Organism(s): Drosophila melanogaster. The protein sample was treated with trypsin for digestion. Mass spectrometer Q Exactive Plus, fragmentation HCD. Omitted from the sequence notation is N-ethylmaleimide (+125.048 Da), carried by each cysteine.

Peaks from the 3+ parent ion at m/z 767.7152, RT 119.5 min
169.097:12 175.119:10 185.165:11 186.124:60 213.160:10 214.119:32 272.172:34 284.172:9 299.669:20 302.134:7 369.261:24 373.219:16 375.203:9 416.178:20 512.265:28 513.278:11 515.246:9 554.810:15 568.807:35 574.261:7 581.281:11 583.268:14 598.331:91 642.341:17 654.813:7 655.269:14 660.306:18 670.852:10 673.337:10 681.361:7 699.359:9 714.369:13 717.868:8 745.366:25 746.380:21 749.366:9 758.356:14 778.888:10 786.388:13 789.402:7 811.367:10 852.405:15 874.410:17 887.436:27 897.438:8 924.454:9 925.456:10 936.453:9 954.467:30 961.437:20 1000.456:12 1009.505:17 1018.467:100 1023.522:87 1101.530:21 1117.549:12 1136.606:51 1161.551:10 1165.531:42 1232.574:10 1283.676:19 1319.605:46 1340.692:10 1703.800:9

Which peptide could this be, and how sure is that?
VLRPPGGGSSDIFGSEM[Oxidation]PQTPR, probability 99%

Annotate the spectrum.
* 175.119 = y1
* 272.172 = y2
* 373.219 = y3
* 598.331 = y5
* 299.669 = y5++
* 745.366 = y6
* 874.410 = y7
* 961.437 = y8
* 1018.467 = y9
* 1165.531 = y10
* 583.268 = y10++
* 1101.530 = y21++
* 213.160 = b2
* 369.261 = b3
* 1023.522 = b11
* 512.265 = b11++
* 1136.606 = b12
* 568.807 = b12++
* 1283.676 = b13
* 642.341 = b13++
* 1340.692 = b14
* 670.852 = b14++
* 714.369 = b15++
* 778.888 = b16++
* 1703.800 = b17
* 852.405 = b17++
* 897.438 = y8-CH4SO
* 954.467 = y9-CH4SO
* 1000.456 = y9-H2O
* 574.261 = y10-H2O++
* 185.165 = a2
* 746.380 = p-CH4SO+++
Probable second peptide in the scan: NVSDVMTSWTQHK (2+), giving b2 214.119, y2 284.172, b4 416.178, y4 513.278, b5 515.246, y5 699.359, y6 786.388, y7 887.436, y9 1117.549, y10 1232.574, y11 1319.605